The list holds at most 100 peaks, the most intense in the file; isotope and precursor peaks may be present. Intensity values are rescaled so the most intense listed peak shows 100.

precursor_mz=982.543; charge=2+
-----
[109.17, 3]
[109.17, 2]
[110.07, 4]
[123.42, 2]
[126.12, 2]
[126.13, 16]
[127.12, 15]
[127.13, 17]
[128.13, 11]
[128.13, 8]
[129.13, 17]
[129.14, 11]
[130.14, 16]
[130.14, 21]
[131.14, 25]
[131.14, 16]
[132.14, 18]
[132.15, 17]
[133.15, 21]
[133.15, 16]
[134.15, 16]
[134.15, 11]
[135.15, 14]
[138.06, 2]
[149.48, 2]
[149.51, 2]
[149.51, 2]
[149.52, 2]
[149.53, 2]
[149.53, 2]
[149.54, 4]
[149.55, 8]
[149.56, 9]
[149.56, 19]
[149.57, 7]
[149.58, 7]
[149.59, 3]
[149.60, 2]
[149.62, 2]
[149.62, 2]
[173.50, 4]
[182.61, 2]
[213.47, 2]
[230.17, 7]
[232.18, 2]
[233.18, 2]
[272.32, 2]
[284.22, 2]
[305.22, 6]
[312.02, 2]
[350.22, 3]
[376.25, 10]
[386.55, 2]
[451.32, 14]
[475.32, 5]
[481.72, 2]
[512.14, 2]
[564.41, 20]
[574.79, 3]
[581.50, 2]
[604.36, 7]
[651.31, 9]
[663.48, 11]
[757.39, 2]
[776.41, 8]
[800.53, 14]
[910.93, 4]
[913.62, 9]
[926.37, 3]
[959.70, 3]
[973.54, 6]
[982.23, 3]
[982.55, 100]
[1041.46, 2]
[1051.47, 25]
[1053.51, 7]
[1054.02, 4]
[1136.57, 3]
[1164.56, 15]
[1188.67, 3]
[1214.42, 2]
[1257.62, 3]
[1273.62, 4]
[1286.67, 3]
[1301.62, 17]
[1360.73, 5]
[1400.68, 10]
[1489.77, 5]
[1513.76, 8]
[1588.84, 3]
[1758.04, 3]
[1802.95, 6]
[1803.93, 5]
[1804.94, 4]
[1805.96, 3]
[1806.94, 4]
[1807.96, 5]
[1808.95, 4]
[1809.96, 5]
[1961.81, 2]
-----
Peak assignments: 451.32 = y1 +K(tmtpro), 564.41 = y2 +L, 663.48 = y3 +V, 800.53 = y4 +H, 913.62 = y5 +I, 1188.67 = y7 +C(cam)D, 1360.73 = y9 +GD, 1489.77 = y10 +E, 1588.84 = y11 +V, 376.25 = b1 +(tmtpro)-A, 475.32 = b2 +V, 604.36 = b3 +E, 776.41 = b5 +GD, 1051.47 = b7 +C(cam)D, 1164.56 = b8 +I, 1301.62 = b9 +H, 651.31 = b9++, 1400.68 = b10 +V, 1513.76 = b11 +L, 757.39 = b11++, 1136.57 = a8, 1273.62 = a9, 973.54 = p-H2O++, 982.55 = p++, 350.22 = internal-IHV, 110.07 = Imm-H, 305.22 = intact tag, 126.12 = tag reporter, 126.13 = tag reporter, 127.12 = tag reporter, 127.13 = tag reporter, 128.13 = tag reporter, 128.13 = tag reporter, 129.13 = tag reporter, 129.14 = tag reporter, 130.14 = tag reporter, 130.14 = tag reporter, 131.14 = tag reporter, 131.14 = tag reporter, 132.14 = tag reporter, 132.15 = tag reporter, 133.15 = tag reporter, 133.15 = tag reporter, 134.15 = tag reporter, 134.15 = tag reporter, 135.15 = tag reporter
Call: (tmtpro)-AVEGDC(cam)DIHVLK(tmtpro) 99%
Molecular formula: C73[13C]14H144N18[15N]4O26S | Share of listed intensity explained: 76% | Bond coverage: 9 of 11 | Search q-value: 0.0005 | Protein's organism: Bos taurus | Neutral mass: 1963.071 Da | Specificity: one end was not made by the enzyme | Stretches of unproven order: G4-D5, C6-D7

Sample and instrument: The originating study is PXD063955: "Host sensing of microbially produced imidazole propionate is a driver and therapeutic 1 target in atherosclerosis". The biological source of the sample is Mus musculus. The peptides come from proteins digested with trypsin. Instrument: Orbitrap Fusion (fragmentation by HCD).